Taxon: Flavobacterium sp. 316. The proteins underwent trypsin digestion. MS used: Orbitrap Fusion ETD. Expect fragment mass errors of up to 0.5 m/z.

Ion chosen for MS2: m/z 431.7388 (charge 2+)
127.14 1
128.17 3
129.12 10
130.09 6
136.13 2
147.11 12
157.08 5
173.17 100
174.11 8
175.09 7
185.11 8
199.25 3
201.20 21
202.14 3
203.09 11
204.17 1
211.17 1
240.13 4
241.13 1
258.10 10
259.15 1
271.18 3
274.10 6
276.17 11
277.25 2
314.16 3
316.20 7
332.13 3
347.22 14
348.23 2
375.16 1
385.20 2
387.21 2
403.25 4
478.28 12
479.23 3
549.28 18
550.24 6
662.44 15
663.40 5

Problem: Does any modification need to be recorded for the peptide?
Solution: None.

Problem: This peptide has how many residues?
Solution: Length: 8 residues.

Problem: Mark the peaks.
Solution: 129.12 -> y1-H2O | 147.11 -> y1 | 173.17 -> a2 | 201.20 -> b2 | 258.10 -> y2-H2O | 276.17 -> y2 | 314.16 -> b3 | 347.22 -> y3 | 478.28 -> y4 | 479.23 -> y4 13C | 549.28 -> y5 | 550.24 -> y5 13C | 662.44 -> y6 | 663.40 -> y6 13C

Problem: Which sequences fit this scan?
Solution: SLIAMAEK
Conf.: 99%
Alternative assignments: none

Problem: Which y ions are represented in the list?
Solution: y1, y2, y3, y4, y5 and y6.

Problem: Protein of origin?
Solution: Branched-chain-amino-acid aminotransferase (NU08_0353, A0A444W5E2, Flavobacterium anhuiense), residues 264 to 271 (other genes whose proteins hold it: 1).

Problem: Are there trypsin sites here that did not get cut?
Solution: No.